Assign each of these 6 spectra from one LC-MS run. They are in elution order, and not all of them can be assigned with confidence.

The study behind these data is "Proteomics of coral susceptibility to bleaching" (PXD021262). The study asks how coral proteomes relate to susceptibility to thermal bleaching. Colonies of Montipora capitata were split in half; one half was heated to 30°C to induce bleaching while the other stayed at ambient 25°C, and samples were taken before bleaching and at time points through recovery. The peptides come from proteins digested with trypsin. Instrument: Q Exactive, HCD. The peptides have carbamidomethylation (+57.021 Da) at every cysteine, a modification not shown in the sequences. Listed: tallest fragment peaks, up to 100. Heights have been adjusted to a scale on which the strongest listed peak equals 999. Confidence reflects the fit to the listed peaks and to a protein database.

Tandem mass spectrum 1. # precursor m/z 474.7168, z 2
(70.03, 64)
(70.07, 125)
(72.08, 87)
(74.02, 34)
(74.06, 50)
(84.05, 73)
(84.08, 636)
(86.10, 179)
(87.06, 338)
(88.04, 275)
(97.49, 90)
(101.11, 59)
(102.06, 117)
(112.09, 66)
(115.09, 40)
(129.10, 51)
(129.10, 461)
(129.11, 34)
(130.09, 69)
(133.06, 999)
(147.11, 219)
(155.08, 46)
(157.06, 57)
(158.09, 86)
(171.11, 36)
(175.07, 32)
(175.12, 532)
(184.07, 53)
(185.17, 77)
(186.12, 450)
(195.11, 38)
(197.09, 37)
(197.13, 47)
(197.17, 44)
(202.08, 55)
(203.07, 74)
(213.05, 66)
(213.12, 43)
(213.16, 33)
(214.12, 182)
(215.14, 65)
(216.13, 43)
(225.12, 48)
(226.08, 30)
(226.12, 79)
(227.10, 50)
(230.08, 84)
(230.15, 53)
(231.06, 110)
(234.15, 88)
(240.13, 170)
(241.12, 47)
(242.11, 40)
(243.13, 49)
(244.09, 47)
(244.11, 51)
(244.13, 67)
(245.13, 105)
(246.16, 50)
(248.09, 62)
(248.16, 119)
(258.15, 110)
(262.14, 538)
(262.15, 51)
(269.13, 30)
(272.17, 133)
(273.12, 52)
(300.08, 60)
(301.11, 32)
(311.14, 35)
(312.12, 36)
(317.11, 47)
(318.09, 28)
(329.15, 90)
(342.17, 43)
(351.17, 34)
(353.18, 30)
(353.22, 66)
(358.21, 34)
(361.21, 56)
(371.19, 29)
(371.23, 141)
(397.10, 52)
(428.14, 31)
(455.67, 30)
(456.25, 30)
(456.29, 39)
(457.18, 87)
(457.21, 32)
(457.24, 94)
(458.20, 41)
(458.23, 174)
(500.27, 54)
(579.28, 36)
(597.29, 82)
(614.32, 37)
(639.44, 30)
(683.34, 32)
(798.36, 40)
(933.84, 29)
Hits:
- KELENSDN	highly likely, 95%
Precursor error: -0.6 ppm | Precursor neutral mass: 947.419 Da
Peak labels: Imm-E-18 = 84.05, Imm-K-17 = 84.08, Imm-L/I = 86.10, Imm-N = 87.06, Imm-D = 88.04, a1 = 101.11, Imm-E = 102.06, y1 = 133.06, y2-18 = 230.08, a2 = 230.15, y2-17 = 231.06, b2-18 = 240.13, b2-17 = 241.12, y2 = 248.09, b2 = 258.15, y3-18 = 317.11, y3-17 = 318.09, b6-18^2 = 342.17, b3-18 = 353.22, b3 = 371.23, b4 = 500.27, b5-17 = 597.29, b5 = 614.32, b6-18 = 683.34, b7-18 = 798.36

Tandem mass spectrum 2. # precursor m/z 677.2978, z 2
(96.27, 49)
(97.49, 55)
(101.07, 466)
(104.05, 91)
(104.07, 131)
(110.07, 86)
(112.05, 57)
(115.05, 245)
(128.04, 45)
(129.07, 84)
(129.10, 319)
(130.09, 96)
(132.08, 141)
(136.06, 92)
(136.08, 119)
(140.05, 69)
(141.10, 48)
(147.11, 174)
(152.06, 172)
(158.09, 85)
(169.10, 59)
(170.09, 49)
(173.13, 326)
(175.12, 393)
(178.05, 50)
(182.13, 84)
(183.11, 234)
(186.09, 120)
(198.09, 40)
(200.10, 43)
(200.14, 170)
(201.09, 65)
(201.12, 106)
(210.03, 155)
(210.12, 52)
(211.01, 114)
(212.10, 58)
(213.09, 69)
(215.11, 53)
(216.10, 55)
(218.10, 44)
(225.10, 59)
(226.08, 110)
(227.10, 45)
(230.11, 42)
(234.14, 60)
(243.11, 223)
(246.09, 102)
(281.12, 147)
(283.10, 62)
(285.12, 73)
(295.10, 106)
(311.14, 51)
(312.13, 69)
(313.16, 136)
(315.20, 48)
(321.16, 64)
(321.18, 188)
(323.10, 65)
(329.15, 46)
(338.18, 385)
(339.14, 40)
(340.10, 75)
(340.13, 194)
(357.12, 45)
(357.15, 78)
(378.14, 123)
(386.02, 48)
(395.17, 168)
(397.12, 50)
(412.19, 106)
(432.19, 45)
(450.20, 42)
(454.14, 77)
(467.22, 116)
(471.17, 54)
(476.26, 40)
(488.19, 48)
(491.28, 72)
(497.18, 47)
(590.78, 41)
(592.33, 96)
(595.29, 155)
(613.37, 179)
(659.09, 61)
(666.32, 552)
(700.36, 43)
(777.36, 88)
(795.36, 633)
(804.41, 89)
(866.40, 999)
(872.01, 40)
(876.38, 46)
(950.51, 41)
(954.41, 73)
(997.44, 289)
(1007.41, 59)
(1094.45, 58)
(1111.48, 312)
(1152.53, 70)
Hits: not identified
Precursor neutral mass: 1352.581 Da

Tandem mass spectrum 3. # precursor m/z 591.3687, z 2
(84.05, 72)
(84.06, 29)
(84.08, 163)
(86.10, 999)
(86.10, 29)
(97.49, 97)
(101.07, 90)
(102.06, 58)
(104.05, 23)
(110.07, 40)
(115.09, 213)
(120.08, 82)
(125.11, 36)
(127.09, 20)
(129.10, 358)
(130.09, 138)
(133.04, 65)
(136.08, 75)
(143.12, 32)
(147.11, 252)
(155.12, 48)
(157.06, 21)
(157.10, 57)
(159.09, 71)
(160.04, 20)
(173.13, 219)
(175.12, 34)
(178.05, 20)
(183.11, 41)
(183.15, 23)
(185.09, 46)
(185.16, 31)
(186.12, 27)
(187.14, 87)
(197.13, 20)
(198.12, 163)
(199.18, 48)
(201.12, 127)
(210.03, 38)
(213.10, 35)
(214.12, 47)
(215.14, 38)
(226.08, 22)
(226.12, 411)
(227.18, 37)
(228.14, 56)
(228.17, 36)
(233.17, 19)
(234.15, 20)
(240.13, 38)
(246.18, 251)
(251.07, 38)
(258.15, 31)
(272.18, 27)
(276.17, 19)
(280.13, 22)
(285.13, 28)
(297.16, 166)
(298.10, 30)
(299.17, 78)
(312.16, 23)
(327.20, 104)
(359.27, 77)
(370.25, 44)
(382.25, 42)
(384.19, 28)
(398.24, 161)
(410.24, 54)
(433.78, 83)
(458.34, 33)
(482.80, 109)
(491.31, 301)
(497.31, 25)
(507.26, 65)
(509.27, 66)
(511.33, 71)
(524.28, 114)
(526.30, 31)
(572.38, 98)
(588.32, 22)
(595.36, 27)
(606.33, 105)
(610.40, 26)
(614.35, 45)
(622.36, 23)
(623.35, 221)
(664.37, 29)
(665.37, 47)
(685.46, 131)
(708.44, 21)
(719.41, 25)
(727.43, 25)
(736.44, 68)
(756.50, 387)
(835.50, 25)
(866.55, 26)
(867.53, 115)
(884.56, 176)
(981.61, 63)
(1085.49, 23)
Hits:
- LSPQALNVIVK	almost certain, 99%
Precursor error: +4.1 ppm | Precursor neutral mass: 1180.723 Da
Peak labels: Imm-Q-17 = 84.05, Imm-K-17 = 84.08, Imm-L/I = 86.10, Imm-Q = 101.07, y1-18 = 129.10, y1-17 = 130.09, y1 = 147.11, int SP-28 = 157.10, a2 = 173.13, b2-18 = 183.11, int SP = 185.09, int NV-28 = 186.12, int PQ-28 = 198.12, b2 = 201.12, int NV = 214.12, int PQ = 226.12, int LN = 228.14, y2-18 = 228.17, y2 = 246.18, int PQA = 297.16, int ALN = 299.17, int LNV = 327.20, y3 = 359.27, int SPQA = 384.19, int ALNV = 398.24, int PQAL = 410.24, y4 = 458.34, y9-17^2 = 482.80, y9^2 = 491.31, int PQALN = 524.28, y5 = 572.38, int PQALNV = 623.35, y6 = 685.46, y7 = 756.50, y8-17 = 867.53, y8 = 884.56, y9 = 981.61

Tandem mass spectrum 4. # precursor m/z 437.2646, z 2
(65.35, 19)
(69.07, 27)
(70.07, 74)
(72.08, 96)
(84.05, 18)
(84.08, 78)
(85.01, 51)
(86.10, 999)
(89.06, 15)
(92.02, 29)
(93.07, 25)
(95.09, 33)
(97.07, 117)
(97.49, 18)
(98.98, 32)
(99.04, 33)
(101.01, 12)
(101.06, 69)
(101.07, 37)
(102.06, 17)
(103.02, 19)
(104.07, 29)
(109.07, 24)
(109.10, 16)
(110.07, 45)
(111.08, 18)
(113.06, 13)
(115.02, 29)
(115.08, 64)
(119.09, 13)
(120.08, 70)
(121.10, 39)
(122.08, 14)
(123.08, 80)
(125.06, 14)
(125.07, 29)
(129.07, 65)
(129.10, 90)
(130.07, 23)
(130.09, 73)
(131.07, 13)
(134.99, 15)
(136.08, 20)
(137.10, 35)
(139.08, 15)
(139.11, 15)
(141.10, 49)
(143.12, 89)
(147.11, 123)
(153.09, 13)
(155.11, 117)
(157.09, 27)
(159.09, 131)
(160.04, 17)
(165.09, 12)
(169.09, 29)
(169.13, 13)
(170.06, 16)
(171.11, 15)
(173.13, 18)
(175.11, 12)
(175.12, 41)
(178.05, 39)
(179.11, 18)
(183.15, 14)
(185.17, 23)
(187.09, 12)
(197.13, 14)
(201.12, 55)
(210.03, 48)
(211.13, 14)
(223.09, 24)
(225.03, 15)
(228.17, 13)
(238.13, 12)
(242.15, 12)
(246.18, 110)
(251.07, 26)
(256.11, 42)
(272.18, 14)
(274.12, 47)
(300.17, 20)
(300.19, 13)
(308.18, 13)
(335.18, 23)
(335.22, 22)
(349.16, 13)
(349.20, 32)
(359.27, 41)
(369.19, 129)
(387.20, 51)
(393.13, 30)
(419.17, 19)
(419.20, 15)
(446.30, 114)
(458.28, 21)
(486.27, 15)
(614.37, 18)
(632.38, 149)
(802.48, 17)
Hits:
- AGIWSLVK	highly likely, 95%
Precursor error: +3.0 ppm | Precursor neutral mass: 872.515 Da
Peak labels: Imm-V = 72.08, Imm-K-17 = 84.08, Imm-L/I = 86.10, a2 = 101.07, b2 = 129.07, y1-18 = 129.10, y1-17 = 130.09, int GI-28 = 143.12, y1 = 147.11, Imm-W = 159.09, int GI = 171.11, int SL-28 = 173.13, int SL = 201.12, y2-18 = 228.17, b3 = 242.15, y2 = 246.18, int WS-18 = 256.11, int IW-28 = 272.18, int WS = 274.12, int IW = 300.17, int SLV = 300.19, y5-17^2 = 308.18, y3 = 359.27, int IWS-18 = 369.19, int IWS = 387.20, y4 = 446.30, int WSLV = 486.27, y5-18 = 614.37, y5 = 632.38, y7 = 802.48

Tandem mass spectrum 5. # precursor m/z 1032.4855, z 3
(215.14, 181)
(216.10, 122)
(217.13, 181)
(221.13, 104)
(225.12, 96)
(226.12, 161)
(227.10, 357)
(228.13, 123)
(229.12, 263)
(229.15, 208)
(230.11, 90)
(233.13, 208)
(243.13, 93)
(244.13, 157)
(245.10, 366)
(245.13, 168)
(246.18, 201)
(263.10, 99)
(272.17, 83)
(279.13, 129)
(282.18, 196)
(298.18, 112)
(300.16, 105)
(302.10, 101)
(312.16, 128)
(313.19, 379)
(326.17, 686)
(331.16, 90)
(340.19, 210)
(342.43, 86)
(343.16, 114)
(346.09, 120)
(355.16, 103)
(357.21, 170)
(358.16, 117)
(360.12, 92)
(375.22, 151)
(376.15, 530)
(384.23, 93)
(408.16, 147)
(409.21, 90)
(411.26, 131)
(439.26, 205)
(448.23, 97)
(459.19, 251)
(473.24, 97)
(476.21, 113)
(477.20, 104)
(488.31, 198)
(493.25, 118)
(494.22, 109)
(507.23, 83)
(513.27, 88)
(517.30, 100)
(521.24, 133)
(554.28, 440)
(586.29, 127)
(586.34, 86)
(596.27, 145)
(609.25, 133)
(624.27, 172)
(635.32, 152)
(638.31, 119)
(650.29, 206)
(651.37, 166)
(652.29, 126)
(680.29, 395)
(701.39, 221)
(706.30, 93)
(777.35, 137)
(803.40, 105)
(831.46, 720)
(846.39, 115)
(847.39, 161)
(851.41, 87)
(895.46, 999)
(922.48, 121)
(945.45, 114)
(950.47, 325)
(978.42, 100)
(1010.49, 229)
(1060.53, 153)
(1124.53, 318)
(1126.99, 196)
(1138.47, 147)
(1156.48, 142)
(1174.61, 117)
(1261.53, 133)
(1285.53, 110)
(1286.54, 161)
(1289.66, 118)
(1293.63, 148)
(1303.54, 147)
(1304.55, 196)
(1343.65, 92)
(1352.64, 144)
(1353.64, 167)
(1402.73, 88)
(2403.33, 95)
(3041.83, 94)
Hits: no confident match
Precursor neutral mass: 3094.435 Da

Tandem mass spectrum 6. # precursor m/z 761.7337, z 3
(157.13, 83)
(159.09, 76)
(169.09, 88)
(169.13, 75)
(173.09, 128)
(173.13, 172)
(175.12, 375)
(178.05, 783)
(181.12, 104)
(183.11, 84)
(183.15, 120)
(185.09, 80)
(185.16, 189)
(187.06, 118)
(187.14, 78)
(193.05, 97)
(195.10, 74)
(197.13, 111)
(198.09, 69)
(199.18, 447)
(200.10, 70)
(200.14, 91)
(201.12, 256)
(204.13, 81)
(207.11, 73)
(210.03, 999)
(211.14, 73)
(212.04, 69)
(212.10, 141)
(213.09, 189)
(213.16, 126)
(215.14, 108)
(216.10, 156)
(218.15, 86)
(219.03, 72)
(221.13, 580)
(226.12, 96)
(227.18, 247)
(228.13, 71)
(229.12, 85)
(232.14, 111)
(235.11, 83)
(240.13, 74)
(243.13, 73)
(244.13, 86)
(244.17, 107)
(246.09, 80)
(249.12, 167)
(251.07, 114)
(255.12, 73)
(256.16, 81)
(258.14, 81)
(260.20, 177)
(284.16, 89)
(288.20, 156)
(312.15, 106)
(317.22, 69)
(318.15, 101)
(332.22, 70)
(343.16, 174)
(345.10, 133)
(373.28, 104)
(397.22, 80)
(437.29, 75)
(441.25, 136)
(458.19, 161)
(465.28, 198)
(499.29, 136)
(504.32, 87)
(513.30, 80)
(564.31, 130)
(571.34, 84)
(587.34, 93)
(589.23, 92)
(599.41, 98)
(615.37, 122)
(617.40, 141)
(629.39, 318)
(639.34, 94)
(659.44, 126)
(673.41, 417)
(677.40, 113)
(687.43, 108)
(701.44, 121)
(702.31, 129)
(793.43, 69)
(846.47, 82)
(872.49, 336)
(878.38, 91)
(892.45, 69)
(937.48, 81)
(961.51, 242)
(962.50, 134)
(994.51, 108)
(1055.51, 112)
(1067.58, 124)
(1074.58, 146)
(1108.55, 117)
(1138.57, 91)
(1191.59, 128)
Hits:
- IITHPNFNGNTLDNDIMLIK	almost certain, 99%
Precursor error: +2.8 ppm | Precursor neutral mass: 2282.179 Da
Peak labels: y3^2 = 187.14, a2 = 199.18, b2 = 227.18, y2 = 260.20, y3 = 373.28, a4 = 437.29, b4 = 465.28, y4 = 504.32, y5 = 617.40, y7 = 846.47, b8 = 937.48, y8 = 961.51, b9 = 994.51, y9 = 1074.58, b10 = 1108.55, b11-18 = 1191.59